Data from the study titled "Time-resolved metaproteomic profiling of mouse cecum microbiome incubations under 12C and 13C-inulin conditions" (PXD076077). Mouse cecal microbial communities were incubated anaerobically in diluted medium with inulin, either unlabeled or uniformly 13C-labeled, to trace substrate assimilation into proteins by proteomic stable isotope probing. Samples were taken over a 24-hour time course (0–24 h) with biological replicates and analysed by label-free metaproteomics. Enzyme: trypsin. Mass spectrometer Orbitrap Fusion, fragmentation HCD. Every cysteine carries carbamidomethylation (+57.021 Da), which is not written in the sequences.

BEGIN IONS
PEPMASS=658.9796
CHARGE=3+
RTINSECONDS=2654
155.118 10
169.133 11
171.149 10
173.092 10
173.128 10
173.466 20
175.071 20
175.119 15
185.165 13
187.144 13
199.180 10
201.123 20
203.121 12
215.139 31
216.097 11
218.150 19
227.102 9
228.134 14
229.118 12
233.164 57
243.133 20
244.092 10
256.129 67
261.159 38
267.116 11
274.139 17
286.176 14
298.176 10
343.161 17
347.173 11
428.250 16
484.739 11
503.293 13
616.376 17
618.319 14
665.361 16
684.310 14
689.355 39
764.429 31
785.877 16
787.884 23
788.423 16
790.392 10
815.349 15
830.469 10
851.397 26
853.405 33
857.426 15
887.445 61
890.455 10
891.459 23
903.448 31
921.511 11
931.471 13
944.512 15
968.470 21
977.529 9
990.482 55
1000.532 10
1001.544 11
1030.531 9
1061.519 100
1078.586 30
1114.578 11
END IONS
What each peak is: y2 = 218.150, y7 = 790.392, y8 = 887.445, y9 = 1000.532, y10 = 1114.578, y14++ = 785.877, y15++ = 851.397, b2 = 175.071, b3 = 274.139, y2-NH3 = 201.123, y4-NH3 = 428.250, b3-H2O = 256.129, y9 M+1 = 1001.544
Match: SSVMFDGHNLPTDENLAK
Probability: 99%
Next best: none
Calculated mass: 1973.9153 Da
Error: +0.8 ppm
Explained intensity: 23%
Bond coverage: 8 of 17
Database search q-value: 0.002
Neutral mass: 1973.917 Da
Termini: one end was not made by the enzyme
Residues the ladder does not order: F5-H8, T12-L16, A17-K18